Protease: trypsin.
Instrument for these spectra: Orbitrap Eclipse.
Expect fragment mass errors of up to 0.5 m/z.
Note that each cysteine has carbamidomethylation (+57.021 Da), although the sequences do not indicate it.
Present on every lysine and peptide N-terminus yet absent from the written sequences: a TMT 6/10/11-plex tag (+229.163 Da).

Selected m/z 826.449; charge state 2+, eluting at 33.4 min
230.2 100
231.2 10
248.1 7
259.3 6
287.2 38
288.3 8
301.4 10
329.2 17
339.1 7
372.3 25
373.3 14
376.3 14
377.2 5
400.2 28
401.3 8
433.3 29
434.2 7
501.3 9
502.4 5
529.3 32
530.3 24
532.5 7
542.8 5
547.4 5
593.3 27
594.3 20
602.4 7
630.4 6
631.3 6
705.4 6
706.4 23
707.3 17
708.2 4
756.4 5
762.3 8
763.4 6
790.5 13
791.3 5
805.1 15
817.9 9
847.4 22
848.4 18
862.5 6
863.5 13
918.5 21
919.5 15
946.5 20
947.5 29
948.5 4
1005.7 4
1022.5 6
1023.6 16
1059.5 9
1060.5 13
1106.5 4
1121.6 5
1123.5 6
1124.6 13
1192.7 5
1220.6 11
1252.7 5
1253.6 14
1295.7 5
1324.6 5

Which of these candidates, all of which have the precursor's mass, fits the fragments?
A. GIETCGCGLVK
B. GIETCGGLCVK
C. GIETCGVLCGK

Select C (GIETCGVLCGK). Counting the matched b and y ions gives 12 for A, 12 for B and 17 for C.

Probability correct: 0.99
Matched peaks: [(287.2, "b1"), (529.3, "b3"), (433.3, "y2"), (400.2, "b2"), (593.3, "y3"), (372.3, "a2"), (706.4, "y4"), (847.4, "b6"), (918.5, "a7"), (946.5, "b7"), (376.3, "y1"), (501.3, "a3"), (1059.5, "b8"), (401.3, "b2 M+1"), (434.2, "y2 M+1"), (602.4, "a4"), (630.4, "b4"), (1022.5, "y7"), (862.5, "y6"), (1123.5, "y8"), (259.3, "a1"), (1252.7, "y9"), (1106.5, "y8-17")]